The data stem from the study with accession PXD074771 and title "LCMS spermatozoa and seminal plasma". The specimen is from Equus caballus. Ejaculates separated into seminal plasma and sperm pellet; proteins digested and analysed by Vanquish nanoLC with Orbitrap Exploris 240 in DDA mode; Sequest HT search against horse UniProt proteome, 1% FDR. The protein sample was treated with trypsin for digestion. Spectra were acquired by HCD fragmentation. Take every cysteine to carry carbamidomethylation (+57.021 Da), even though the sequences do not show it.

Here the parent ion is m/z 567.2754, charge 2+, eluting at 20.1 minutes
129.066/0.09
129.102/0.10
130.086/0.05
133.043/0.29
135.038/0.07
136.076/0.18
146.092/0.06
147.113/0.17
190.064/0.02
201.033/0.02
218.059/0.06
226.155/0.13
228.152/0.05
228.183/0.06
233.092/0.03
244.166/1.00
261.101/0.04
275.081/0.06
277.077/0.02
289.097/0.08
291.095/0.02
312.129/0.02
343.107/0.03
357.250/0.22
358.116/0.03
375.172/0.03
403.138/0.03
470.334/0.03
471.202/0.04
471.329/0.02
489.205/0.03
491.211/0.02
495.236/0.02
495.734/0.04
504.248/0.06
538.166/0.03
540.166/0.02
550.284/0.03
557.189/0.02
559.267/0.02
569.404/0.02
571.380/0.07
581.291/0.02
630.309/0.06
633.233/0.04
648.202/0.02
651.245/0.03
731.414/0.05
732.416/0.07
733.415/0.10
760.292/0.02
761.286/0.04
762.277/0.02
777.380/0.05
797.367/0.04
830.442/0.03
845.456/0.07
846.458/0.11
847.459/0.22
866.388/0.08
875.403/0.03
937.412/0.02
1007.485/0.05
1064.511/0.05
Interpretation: AGCNCTILPK (high, 99%)
Modified residues: only the fixed ones | Formula: C46H80N14O15S2 | Monoisotopic mass: 1132.5369 Da | Intensity explained: 56% | Bonds covered: 8 of 9 | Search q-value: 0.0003 | Protein: Metalloproteinase inhibitor 2 (A0A3Q2H3B8) | Location: 137-146 | Measured neutral mass: 1132.536 Da | Order not fixed by the main ion series: A1-G2
Annotation:
129.066: b2
129.102: y1-H2O
130.086: y1-NH3
133.043: immonium C(cam)
147.113: y1
190.064: internal GC-CO
218.059: internal GC
226.155: y2-H2O
244.166: y2
261.101: a3
275.081: internal CN
289.097: b3
357.250: y3
375.172: internal CTI
403.138: b4
470.334: y4
571.380: y5
731.414: y6
845.456: y7